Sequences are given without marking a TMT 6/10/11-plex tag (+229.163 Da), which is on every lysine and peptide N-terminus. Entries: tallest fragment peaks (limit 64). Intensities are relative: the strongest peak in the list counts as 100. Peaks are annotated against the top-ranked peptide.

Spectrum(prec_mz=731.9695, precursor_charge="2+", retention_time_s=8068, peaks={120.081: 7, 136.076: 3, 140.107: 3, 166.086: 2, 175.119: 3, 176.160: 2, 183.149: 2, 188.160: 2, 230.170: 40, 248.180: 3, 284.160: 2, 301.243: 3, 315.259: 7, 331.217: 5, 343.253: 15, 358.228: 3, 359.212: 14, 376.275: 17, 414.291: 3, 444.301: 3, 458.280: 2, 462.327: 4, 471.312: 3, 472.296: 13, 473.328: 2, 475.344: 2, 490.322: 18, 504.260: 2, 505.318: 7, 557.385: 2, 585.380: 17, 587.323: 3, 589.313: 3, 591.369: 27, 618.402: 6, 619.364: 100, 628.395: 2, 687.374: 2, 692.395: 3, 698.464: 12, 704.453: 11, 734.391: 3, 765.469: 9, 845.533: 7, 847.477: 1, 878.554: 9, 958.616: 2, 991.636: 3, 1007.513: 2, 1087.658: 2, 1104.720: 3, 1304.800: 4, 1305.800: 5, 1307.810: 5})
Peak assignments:
F immonium: 120.08
whole tag: 230.17
a1+: 331.22
b1+: 359.21
y1+: 376.28
a2+: 444.30
b2+: 472.30
y2+: 505.32
a3+: 557.39
b3+: 585.38
y3+: 618.40
b4+: 698.46
y4+: 765.47
b5+: 845.53
y5+: 878.55
b6+: 958.62
y6+: 991.64
b7+: 1087.66
y7+: 1104.72
Call: ELLLFLEK (confident)
Mods: only the fixed ones | Mass error: +2.2 ppm | Intensity explained: 41% | Cleavages seen: 7 of 7 | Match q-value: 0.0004 | Protein: AP-1 complex subunit gamma (AP-1gamma, Q7KVR8) | Taxon: Drosophila melanogaster

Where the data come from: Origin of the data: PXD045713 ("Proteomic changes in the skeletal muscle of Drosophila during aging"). Sample organism: Drosophila melanogaster. Thoraces (50 per sample) homogenised in 8 M urea, LysC/trypsin digestion, TMT 10-plex labelling, pooled, basic pH reverse-phase fractionation, acidic pH C18 nanoLC-MS/MS on Orbitrap Fusion, data-dependent HCD. Sample details: run type: fraction series; strain: w1118; material: thorax (skeletal muscle), male; mixed conditions: age 1 week and 8 weeks; fraction: 6. Digestion protease: trypsin. Fragmentation by HCD; spectra measured on Orbitrap Fusion.